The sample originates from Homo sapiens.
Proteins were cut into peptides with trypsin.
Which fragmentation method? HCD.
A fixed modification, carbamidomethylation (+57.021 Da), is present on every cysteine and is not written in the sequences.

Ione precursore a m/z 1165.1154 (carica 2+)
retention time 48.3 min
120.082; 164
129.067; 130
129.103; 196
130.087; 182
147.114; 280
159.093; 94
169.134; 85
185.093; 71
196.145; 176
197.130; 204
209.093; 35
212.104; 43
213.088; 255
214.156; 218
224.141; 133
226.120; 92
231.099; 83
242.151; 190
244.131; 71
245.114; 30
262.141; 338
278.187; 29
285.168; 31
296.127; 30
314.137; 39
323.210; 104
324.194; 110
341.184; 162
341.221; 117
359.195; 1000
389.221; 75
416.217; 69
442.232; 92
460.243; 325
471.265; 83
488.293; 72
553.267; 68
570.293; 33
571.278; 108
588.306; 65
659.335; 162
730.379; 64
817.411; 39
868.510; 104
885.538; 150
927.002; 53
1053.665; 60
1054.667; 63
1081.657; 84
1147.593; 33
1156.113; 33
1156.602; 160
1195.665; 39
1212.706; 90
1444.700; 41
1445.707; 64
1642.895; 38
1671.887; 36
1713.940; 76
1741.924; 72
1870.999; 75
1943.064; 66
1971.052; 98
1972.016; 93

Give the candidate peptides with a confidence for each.
QIVFLQRPVMWNSAAQTPDK, high

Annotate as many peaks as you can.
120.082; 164 [imm(F)]
129.067; 130 [?]
129.103; 196 [y1-18]
130.087; 182 [y1-17]
147.114; 280 [y1]
159.093; 94 [imm(W)]
169.134; 85 [int. PV-28]
185.093; 71 [int. PD-28]
196.145; 176 [?]
197.130; 204 [int. PV]
209.093; 35 [?]
212.104; 43 [?]
213.088; 255 [int. PD]
214.156; 218 [a2]
224.141; 133 [b2-18]
226.120; 92 [?]
231.099; 83 [?]
242.151; 190 [b2]
244.131; 71 [y2-18]
245.114; 30 [y2-17]
262.141; 338 [y2]
278.187; 29 [?]
285.168; 31 [int. QR]
296.127; 30 [int. TPD-18]
314.137; 39 [int. TPD]
323.210; 104 [b3-18]
324.194; 110 [b3-17]
341.184; 162 [y3-18]
341.221; 117 [b3]
359.195; 1000 [y3]
389.221; 75 [int. FLQ]
416.217; 69 [?]
442.232; 92 [y4-18]
460.243; 325 [y4]
471.265; 83 [b4-17]
488.293; 72 [b4]
553.267; 68 [?]
570.293; 33 [y5-18]
571.278; 108 [y5-17]
588.306; 65 [y5]
659.335; 162 [y6]
730.379; 64 [y7]
817.411; 39 [y8]
868.510; 104 [b7-17]
885.538; 150 [b7]
927.002; 53 [?]
1053.665; 60 [a9]
1054.667; 63 [a9 13C]
1081.657; 84 [b9]
1147.593; 33 [?]
1156.113; 33 [p-18^2]
1156.602; 160 [p-17^2]
1195.665; 39 [b10-17]
1212.706; 90 [b10]
1444.700; 41 [y13]
1445.707; 64 [y13 13C]
1642.895; 38 [?]
1671.887; 36 [?]
1713.940; 76 [a15]
1741.924; 72 [b15]
1870.999; 75 [?]
1943.064; 66 [?]
1971.052; 98 [b17]
1972.016; 93 [?]

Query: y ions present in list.
y1, y2, y3, y4, y5, y6, y7, y8 and y13.